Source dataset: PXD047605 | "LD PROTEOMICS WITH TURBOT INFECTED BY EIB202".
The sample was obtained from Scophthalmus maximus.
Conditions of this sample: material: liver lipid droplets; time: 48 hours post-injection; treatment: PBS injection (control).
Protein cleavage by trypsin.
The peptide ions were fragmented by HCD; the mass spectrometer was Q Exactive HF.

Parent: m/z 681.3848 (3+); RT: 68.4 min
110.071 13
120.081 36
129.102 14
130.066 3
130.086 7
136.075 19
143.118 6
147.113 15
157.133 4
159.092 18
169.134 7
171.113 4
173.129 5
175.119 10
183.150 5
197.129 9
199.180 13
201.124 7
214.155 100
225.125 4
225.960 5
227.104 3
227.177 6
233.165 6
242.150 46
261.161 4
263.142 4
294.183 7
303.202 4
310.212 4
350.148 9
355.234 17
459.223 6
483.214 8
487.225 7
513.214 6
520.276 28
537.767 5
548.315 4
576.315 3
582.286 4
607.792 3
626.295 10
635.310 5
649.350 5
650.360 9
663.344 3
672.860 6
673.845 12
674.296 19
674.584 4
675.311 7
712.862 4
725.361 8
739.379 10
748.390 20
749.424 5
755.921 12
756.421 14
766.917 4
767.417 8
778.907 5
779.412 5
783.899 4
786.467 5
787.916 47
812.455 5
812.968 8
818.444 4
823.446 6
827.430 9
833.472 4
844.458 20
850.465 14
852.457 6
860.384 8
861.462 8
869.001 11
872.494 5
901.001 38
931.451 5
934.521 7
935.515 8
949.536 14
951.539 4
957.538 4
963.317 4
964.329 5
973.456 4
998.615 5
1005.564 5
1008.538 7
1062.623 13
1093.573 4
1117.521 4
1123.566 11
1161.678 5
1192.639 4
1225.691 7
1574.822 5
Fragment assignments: 110.07 -> Imm-H, 129.10 -> y1-H2O+, 130.09 -> y1-NH3+, 136.08 -> Imm-Y, 147.11 -> y1+, 173.13 -> internal VT-CO, 199.18 -> internal LL-CO, 201.12 -> internal VT, 214.16 -> a2+, 227.18 -> internal LL, 242.15 -> b2+, 303.20 -> y3+, 350.15 -> internal PDH, 355.23 -> b3+, 626.30 -> internal PDHYL, 650.36 -> y6+, 725.36 -> internal PDHYLV, 749.42 -> y7+, 755.92 -> y14-CH4SO++, 756.42 -> y14-CH4SO++ iso1, 778.91 -> y14-H2O++, 779.41 -> y14-H2O++ iso1, 786.47 -> y8-CH4SO+, 787.92 -> y14++, 812.46 -> y15-CH4SO++, 844.46 -> y15++, 850.47 -> y8+, 861.46 -> b15-H2O++, 869.00 -> y16-CH4SO++, 901.00 -> y16++, 949.54 -> y9+, 957.54 -> y17++, 1062.62 -> y10+, 1225.69 -> y11+, 1574.82 -> y14+
Hits: {"(cam)-ALLLPDHYLVTVM(ox)LSGVK": "85%"}
Modifications: carbamidomethylation on the N-terminus and oxidation on M13 | Theoretical neutral mass: 2041.1282 Da | Error: +2.1 ppm | Bonds covered: 12 of 17 | Order not shown by the fragments: P5-H7, M13-S15, G16-V17